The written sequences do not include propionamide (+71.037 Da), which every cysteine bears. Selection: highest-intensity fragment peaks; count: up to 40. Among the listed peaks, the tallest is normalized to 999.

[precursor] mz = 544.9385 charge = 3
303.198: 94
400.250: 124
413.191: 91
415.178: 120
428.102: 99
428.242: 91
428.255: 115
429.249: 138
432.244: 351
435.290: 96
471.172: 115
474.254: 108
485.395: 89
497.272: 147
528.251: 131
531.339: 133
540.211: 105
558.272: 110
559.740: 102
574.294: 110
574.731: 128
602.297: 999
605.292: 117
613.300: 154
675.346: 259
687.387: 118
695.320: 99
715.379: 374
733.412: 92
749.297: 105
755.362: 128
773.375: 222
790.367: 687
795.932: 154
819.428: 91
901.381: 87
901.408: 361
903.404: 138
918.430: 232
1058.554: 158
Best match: KGEICIQDGWEGVK
Assignment confidence: 0.99
PTMs: only the fixed ones
Precursor mass error: -2.5 ppm
Intensity explained: 50%
Cleavages seen: 7 of 13
Protein match: Ras-related protein Rab-39A (RAB39A, Q14964)
Marked peaks:
303.198: 94 "y3+"
400.250: 124 "n/a"
413.191: 91 "n/a"
415.178: 120 "n/a"
428.102: 99 "n/a"
428.242: 91 "n/a"
428.255: 115 "b4+"
429.249: 138 "n/a"
432.244: 351 "y4+"
435.290: 96 "n/a"
471.172: 115 "n/a"
474.254: 108 "n/a"
485.395: 89 "n/a"
497.272: 147 "n/a"
528.251: 131 "n/a"
531.339: 133 "n/a"
540.211: 105 "n/a"
558.272: 110 "n/a"
559.740: 102 "n/a"
574.294: 110 "n/a"
574.731: 128 "n/a"
602.297: 999 "b5+"
605.292: 117 "n/a"
613.300: 154 "n/a"
675.346: 259 "y6+"
687.387: 118 "a6+"
695.320: 99 "n/a"
715.379: 374 "b6+"
733.412: 92 "n/a"
749.297: 105 "n/a"
755.362: 128 "n/a"
773.375: 222 "n/a"
790.367: 687 "y7+"
795.932: 154 "n/a"
819.428: 91 "n/a"
901.381: 87 "n/a"
901.408: 361 "y8-NH3+"
903.404: 138 "n/a"
918.430: 232 "y8+"
1058.554: 158 "n/a"

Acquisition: Species: Homo sapiens. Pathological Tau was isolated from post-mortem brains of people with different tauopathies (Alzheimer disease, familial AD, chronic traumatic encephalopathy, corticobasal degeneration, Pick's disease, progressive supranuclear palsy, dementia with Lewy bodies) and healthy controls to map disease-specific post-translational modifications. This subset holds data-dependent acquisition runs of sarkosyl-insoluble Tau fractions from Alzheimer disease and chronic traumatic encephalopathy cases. Sample conditions: material: cerebral cortex; clinical group: chronic traumatic encephalopathy; extract: sarkosyl-insoluble fraction. Cleaved with trypsin. For these measurements the instrument was timsTOF Pro.